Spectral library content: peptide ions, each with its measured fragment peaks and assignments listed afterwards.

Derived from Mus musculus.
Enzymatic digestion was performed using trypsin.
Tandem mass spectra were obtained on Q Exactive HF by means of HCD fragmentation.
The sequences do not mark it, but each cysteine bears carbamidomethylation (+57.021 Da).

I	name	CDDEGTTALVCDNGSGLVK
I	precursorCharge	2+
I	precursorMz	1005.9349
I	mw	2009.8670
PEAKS
1965.846 [0.186]
1964.836 [0.131]
1334.669 [0.094]
1314.480 [0.209]
1313.468 [0.208]
1234.591 [0.120]
1232.621 [0.223] <y12>
1163.578 [0.170]
1161.591 [0.601] <y11>
1145.554 [0.092]
1048.511 [0.839] <y10>
1031.488 [0.125] <y10-NH3>
996.418 [0.343]
995.917 [0.159]
973.399 [0.129]
955.376 [0.185]
952.351 [0.160]
949.439 [1.000] <y9>
940.875 [0.501]
933.399 [0.151]
932.411 [0.214] <y9-NH3>
931.417 [0.140]
926.914 [0.225]
926.399 [0.292]
925.352 [0.143]
924.337 [0.154]
906.350 [0.097]
862.355 [0.139]
853.278 [0.097]
825.279 [0.361]
808.277 [0.099]
807.263 [0.116]
804.865 [0.094]
804.352 [0.127]
795.352 [0.111]
790.403 [0.170]
789.410 [0.356] <y8>
786.279 [0.287]
740.191 [0.144]
722.184 [0.094]
712.192 [0.184]
698.219 [0.109]
697.363 [0.107]
697.229 [0.178]
696.370 [0.221]
694.183 [0.101]
686.314 [0.122]
685.814 [0.113]
674.385 [0.332] <y7>
669.154 [0.108]
568.267 [0.097]
560.342 [0.301] <y6>
555.112 [0.092]
531.152 [0.187]
503.316 [0.169] <y5>
416.287 [0.329] <y4>
402.112 [0.130]
359.263 [0.093] <y3>
303.972 [0.101]
303.933 [0.096]
246.181 [0.464] <y2>
245.077 [0.204] <int DE>
175.119 [0.114]
147.113 [0.638] <y1>
Match probability: 0.90

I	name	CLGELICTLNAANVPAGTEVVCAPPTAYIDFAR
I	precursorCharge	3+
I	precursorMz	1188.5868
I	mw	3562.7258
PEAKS
2035.004 [0.063] <y19>
1886.878 [0.049]
1787.811 [0.083]
1640.749 [0.051]
1579.773 [0.043] <y14>
1532.726 [0.026]
1529.746 [0.185] <b14>
1525.715 [0.030]
1513.719 [0.110]
1512.738 [0.109] <b14-NH3>
1511.734 [0.030] <b14-H2O>
1480.729 [0.161] <y13>
1430.653 [0.039] <b13>
1381.658 [0.271] <y12>
1325.609 [0.053]
1316.630 [0.036] <b12>
1246.584 [0.030]
1245.601 [0.060] <b11>
1228.565 [0.045] <b11-NH3>
1221.625 [0.208] <y11>
1212.531 [0.056]
1181.064 [0.026]
1150.589 [1.000] <y10>
1133.578 [0.031] <y10-NH3>
1060.528 [0.036] <b9>
1054.525 [0.044]
1053.538 [0.090] <y9>
957.479 [0.040]
956.474 [0.026] <y8>
947.438 [0.038] <b8>
885.414 [0.064]
867.398 [0.030]
857.434 [0.027]
855.446 [0.026] <y7>
852.349 [0.038]
844.395 [0.043]
827.379 [0.036]
814.377 [0.045]
786.386 [0.036]
784.397 [0.049] <y6>
723.363 [0.027]
686.354 [0.060] <b6>
654.349 [0.089]
636.334 [0.040]
621.335 [0.042] <y5>
575.799 [0.267] <y10^2+>
573.272 [0.062] <b5>
555.276 [0.148] <int PAGTEV>
537.268 [0.046]
527.280 [0.050] <y9^2+>
508.251 [0.035] <y4>
492.245 [0.047]
460.185 [0.053] <b4>
456.209 [0.121] <int PAGTE>
438.197 [0.089]
420.187 [0.029]
393.224 [0.093] <y3>
375.168 [0.035] <int ICT>
331.142 [0.035] <b3>
327.167 [0.054] <int PAGT>
309.156 [0.054]
303.965 [0.051]
274.122 [0.028] <b2>
246.127 [0.029] <a2>
Match probability: 0.99